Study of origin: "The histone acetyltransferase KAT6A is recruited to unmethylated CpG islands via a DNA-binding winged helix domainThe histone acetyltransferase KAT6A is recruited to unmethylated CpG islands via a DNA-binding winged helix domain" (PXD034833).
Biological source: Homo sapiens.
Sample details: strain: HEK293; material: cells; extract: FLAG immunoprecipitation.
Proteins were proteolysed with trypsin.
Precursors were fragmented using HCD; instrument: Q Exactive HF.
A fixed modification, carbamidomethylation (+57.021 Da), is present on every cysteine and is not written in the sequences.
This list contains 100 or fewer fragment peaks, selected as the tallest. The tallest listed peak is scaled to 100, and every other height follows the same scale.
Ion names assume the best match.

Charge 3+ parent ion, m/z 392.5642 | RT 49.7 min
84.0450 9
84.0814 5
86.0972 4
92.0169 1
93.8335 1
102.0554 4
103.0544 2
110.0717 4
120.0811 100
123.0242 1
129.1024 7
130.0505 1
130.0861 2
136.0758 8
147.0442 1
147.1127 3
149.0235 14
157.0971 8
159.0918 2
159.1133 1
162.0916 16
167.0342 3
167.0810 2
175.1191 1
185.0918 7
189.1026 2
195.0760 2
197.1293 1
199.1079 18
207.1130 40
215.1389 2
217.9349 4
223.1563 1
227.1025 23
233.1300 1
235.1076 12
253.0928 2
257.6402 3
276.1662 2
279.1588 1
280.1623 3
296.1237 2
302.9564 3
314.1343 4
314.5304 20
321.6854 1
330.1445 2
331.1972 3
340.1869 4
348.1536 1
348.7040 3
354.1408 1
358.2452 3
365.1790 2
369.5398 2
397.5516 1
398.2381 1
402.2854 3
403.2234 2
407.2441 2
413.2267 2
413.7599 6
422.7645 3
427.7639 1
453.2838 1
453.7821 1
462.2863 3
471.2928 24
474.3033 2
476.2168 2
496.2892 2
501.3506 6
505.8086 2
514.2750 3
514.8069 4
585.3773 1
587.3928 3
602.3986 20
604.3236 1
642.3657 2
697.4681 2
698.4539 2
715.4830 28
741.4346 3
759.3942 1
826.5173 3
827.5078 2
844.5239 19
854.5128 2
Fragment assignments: y1 +K (147.1127), y3 +RV (402.2854), y4 +V (501.3506), y5 +T (602.3986), y6 +L (715.4830), y6^2 (358.2452), y7 +E (844.5239), y7^2 (422.7645), y8^2 +P (471.2928), y8^3 (314.5304), y9^2 +S (514.8069), b2 +FS (235.1076), y1-H2O (129.1024), y1-NH3 (130.0861), y5-NH3 (585.3773), y6-H2O (697.4681), y6-NH3 (698.4539), y7-H2O (826.5173), y7-H2O^2 (413.7599), y8-H2O^2 (462.2863), y9-H2O^2 (505.8086), a2 (207.1130), internal-SP-CO (157.0971), internal-SP-H2O (167.0810), internal-SP (185.0918), internal-LT-H2O (197.1293), internal-PE-CO (199.1079), internal-LT (215.1389), internal-PE (227.1025), internal-SPE-H2O (296.1237), internal-SPE (314.1343), internal-PEL (340.1869), imm. E-H2O (84.0450), imm. K-NH3 (84.0814), imm. L/I (86.0972), imm. E (102.0554), imm. F (120.0811)
Proposed peptides:
  FSPELTVRVK - 99%
Modifications: none
Error: -0.2 ppm
Bonds covered: 8 of 9
From protein: Histone acetyltransferase KAT6A (KAT6A, Q92794)
Location: 244-253
Species: Homo sapiens
Neutral mass: 1174.671 Da
Order not fixed by the main ion series: R8-V9